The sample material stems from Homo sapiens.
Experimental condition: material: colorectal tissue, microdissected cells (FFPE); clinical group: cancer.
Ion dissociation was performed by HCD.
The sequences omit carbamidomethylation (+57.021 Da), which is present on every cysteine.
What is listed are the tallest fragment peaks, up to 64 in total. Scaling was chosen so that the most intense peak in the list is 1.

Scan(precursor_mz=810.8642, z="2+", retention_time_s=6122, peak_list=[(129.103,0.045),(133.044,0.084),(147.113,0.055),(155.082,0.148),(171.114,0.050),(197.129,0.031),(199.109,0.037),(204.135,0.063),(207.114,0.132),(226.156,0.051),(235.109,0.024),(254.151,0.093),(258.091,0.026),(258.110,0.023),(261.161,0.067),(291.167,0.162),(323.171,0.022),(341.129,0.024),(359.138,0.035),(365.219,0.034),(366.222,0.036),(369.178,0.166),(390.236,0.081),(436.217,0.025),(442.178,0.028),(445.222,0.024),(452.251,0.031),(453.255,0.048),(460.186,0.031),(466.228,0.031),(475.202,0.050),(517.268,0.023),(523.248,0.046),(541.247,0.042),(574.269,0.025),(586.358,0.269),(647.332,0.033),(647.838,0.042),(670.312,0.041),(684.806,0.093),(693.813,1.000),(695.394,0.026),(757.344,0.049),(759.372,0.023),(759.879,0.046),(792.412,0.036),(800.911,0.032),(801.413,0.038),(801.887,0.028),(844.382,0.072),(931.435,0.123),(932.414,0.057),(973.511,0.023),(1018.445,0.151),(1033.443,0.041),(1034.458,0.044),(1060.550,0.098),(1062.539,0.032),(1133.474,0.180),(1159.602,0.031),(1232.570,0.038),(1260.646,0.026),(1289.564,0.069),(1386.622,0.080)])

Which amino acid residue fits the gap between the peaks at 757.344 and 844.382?
The difference is 87.038, which corresponds to serine (S), residue mass 87.032.

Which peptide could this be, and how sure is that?
SFPGVDSSSSFSSSSR
Probability correct: 99%

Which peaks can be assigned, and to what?
436.22 is y(4)+ | 523.25 is y(5)+ +S | 670.31 is y(6)+ +F | 757.34 is y(7)+ +S | 844.38 is y(8)+ +S | 1018.45 is y(10)+ +SS | 1133.47 is y(11)+ +D | 1289.56 is y(13)+ +GV | 1386.62 is y(14)+ +P | 693.81 is y(14)++ | 235.11 is b(2)+ +SF | 684.81 is y(14)-H2O++ | 207.11 is a(2)+ | 155.08 is PG internal | 254.15 is PGV internal | 369.18 is PGVD internal

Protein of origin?
Olfactomedin-4 (OLFM4, Q6UX06), residues 36 to 51.

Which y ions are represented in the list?
y4, y5, y6, y7, y8, y10, y11, y13 and y14.

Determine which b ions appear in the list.
b2.